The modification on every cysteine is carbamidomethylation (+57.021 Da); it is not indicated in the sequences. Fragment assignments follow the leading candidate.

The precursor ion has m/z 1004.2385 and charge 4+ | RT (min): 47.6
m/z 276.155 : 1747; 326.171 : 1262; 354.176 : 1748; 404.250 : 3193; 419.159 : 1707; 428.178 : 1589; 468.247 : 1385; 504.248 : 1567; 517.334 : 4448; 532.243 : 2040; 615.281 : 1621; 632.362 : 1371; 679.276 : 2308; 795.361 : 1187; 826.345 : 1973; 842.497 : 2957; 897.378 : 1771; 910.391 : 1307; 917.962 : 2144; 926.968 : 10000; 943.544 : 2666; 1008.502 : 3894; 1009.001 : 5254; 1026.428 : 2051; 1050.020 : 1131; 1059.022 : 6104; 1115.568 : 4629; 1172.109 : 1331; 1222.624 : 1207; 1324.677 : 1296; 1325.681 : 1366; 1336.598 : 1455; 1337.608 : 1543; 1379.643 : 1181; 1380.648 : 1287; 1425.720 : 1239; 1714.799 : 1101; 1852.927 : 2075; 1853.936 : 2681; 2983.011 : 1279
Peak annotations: 276.155 (y2 +EK); 404.250 (y3 +K); 517.334 (y4 +I); 632.362 (y5 +D); 842.497 (y7 +PL); 943.544 (y8 +T); 1324.677 (y11 +HED); 1425.720 (y12 +T); 1852.927 (y16); 926.968 (y16²⁺); 1008.502 (y17²⁺ +Y); 1059.022 (y18²⁺ +T); 1115.568 (y19²⁺ +I); 1172.109 (y20²⁺ +L); 1222.624 (y21²⁺ +T); 419.159 (b4); 532.243 (b5 +I); 679.276 (b6 +M(ox)); 826.345 (b7 +F); 897.378 (b8 +A); 1026.428 (b9 +E); 917.962 (y16-H2O²⁺); 1050.020 (y18-H2O²⁺); 468.247 (b5-CH4SO); 615.281 (b6-CH4SO); 504.248 (a5); 326.171 (int. PLD); 1009.001 (y17²⁺ 13C); 1325.681 (y11 13C); 1853.936 (y16 13C)
Best hit: GVDM(ox)IM(ox)FAESLGGTETLITYPTTQTHEDTPLDIKEK
Estimated probability: 0.99
Modifications: oxidation on M4 and oxidation on M6
Theoretical neutral mass: 4012.9173 Da
Precursor error: +1.9 ppm
Intensity explained: 85%
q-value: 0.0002
Source protein: Cys/Met metabolism PLP-dependent enzyme (mccB, C7GD73)
Position in protein: 329-364
Observed mass: 4012.925 Da
Order not fixed by the main ion series: G1-M4, S10-E15, P21-Q24, H26-D28, P30-L31, E35-K36

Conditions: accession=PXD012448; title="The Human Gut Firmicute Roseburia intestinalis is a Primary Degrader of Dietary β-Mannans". Species: Roseburia intestinalis L1-82. Mid-exponential cultures; bead-beating lysis, TCA precipitation, SDS-PAGE cut into five slices, in-gel tryptic digestion, C18 ZipTip desalting; nanoLC-MS/MS on Q Exactive; MaxQuant label-free quantification. Enzyme used for proteolysis: trypsin. Instrument and fragmentation method: Q Exactive, HCD.